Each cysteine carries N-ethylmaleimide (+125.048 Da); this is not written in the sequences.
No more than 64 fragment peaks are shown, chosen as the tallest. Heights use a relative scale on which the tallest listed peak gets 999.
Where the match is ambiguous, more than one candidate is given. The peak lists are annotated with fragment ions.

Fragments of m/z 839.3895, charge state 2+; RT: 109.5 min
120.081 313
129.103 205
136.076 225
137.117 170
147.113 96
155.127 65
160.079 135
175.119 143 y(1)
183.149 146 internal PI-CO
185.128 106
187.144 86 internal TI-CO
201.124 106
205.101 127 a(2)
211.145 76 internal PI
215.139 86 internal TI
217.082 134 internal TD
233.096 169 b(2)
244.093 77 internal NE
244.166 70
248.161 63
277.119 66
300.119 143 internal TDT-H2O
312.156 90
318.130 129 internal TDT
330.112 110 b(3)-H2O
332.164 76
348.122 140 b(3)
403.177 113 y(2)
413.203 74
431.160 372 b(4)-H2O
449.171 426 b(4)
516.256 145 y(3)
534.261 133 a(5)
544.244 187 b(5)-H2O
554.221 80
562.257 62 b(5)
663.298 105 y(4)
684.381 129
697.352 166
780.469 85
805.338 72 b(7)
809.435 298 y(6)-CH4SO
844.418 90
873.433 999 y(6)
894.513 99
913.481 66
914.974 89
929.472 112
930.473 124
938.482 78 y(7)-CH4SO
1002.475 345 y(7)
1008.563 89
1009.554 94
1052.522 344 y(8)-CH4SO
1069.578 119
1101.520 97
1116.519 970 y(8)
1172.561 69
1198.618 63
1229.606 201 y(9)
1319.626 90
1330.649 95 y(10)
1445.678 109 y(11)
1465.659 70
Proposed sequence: MTDTINEPIM[Oxidation]LCR, very high, 99%
Modified residues: oxidation on M10; Molecular formula: C69H116N18O24S3; Calculated monoisotopic mass: 1676.7572 Da; Matched intensity: 65%; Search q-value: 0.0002; Species: Drosophila melanogaster; Neutral mass: 1676.764 Da; Residues the ladder does not order: M1-T2, P8-I9

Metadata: Source species: Drosophila melanogaster. Experimental condition: strain: S2R+; material: cells; silac mix: Hakai knockdown (heavy) vs lacZ control knockdown (light), forward. Protease used: trypsin. For these measurements the instrument was Q Exactive Plus and fragmentation was done by HCD.